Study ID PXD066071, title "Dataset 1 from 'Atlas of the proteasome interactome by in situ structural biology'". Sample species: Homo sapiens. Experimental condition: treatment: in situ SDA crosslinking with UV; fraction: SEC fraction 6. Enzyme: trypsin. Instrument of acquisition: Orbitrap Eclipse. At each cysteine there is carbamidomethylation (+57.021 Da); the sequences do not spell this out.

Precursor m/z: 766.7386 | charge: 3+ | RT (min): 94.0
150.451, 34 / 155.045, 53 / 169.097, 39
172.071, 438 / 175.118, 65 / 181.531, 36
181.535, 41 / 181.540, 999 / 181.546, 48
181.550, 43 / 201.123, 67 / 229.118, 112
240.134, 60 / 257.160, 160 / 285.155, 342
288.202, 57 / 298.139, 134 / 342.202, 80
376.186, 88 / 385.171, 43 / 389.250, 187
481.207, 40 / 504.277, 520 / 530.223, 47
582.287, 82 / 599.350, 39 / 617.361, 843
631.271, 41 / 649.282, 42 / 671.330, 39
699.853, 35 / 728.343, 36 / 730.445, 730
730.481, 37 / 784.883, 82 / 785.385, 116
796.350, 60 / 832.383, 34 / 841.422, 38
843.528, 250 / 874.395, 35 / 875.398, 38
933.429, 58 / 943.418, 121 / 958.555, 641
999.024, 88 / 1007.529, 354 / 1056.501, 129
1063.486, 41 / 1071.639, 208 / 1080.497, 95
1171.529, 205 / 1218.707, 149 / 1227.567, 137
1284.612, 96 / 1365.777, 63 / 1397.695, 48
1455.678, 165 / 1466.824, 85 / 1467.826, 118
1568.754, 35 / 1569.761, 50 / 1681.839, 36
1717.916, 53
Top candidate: GNIPAESYTFFIDILLDTIR
Estimated probability: 99%
Modifications: none
Molecular formula: C107H164N24O32
Mass error: -0.2 ppm
Explained intensity: 72%
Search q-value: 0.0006
Source protein: 26S proteasome non-ATPase regulatory subunit 8 (PSMD8, P48556)
Species: Homo sapiens
Precursor neutral mass: 2297.194 Da
Identified fragments:
155.045: b2-NH3
169.097: int(PA)
172.071: b2
175.118: y1
201.123: int(ID-CO)
229.118: int(ID)
257.160: a3
285.155: b3
288.202: y2
298.139: int(PAE)
342.202: int(IDI)
376.186: int(FID)
385.171: int(PAES)
389.250: y3
504.277: y4
582.287: b6
599.350: y5-H2O
617.361: y5
649.282: int(PAESYT)
730.445: y6
832.383: b8
843.528: y7
933.429: b9
958.555: y8
999.024: y17-NH3²⁺
1007.529: y17²⁺
1071.639: y9
1080.497: b10
1218.707: y10
1227.567: b11
1365.777: y11
1455.678: b13
1466.824: y12
1467.826: y12 isotope
1568.754: b14
1569.761: b14 isotope
1681.839: b15